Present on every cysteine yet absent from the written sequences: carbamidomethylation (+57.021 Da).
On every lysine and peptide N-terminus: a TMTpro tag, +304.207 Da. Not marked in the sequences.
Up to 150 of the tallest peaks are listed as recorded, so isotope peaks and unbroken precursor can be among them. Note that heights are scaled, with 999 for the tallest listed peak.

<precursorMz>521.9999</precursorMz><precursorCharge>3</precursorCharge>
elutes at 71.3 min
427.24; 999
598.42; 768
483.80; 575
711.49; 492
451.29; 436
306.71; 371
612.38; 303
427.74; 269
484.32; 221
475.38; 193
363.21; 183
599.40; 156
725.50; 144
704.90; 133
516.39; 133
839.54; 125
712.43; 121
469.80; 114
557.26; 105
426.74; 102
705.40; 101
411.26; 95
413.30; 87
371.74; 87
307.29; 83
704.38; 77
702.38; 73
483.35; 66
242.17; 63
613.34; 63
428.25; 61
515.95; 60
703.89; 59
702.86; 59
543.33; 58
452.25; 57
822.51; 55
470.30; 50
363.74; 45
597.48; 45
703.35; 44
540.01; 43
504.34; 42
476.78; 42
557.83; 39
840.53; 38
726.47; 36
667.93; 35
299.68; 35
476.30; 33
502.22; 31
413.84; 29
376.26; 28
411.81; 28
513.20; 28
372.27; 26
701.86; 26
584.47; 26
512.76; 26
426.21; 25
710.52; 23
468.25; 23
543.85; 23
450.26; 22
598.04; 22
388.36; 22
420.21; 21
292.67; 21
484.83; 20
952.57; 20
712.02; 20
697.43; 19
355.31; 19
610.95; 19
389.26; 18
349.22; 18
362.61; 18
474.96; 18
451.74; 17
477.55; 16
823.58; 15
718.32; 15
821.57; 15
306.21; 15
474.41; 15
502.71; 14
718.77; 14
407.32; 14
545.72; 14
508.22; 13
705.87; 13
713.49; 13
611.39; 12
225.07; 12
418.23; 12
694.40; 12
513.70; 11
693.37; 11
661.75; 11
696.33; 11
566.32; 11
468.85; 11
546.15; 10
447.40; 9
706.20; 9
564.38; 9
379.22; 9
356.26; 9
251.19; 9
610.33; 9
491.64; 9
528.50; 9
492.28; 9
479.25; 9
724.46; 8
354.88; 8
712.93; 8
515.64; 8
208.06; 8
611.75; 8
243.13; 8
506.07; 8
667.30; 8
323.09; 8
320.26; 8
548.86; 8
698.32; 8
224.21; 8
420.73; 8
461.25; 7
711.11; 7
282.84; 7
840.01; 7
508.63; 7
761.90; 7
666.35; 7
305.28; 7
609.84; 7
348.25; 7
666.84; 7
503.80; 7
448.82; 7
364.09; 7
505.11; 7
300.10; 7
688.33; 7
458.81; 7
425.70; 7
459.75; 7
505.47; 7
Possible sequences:
#1 AVHLQLFK [near certain]
Mods: only the fixed ones | Elemental formula: C62[13C]14H124N14[15N]4O16 | Intensity explained: 58% | Cleavages seen: 7 of 7 | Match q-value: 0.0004 | Taxon: Homo sapiens | Stretches of unproven order: none
Fragment assignments:
ion	m/z
b3++	306.71
b4++	363.21
b1	376.26
b5++	427.24
y1	451.29
b2	475.38
b2 isotope	476.30
y5++	476.78
b6++	483.80
precursor-H2O+++	516.39
b7++	557.26
a3	584.47
y2	598.42
y2 isotope	599.40
b3	612.38
b3 isotope	613.34
y3	711.49
b4	725.50
b4 isotope	726.47
y4	839.54
y5	952.57

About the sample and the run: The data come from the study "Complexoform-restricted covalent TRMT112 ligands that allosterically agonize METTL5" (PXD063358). Origin (species): Homo sapiens. Sample details: strain: Ramos; material: cells; extract: streptavidin enrichment of probe-labelled proteins (protein-directed ABPP); method: TMT multiplex, MS3, Orbitrap; multiplexed conditions: DMSO or competitors FWG-1A, FWG-1B, FWG-2A, FWG-2B (50 µM, 3 h) followed by alkyne probes FWG-3A, FWG-3B, FWG-4A, FWG-4B (10 µM, 1 h); fraction: 01. The enzyme used for digestion was trypsin. Fragmentation was carried out by CID. MS2 resolution: low (0.5 m/z tolerance).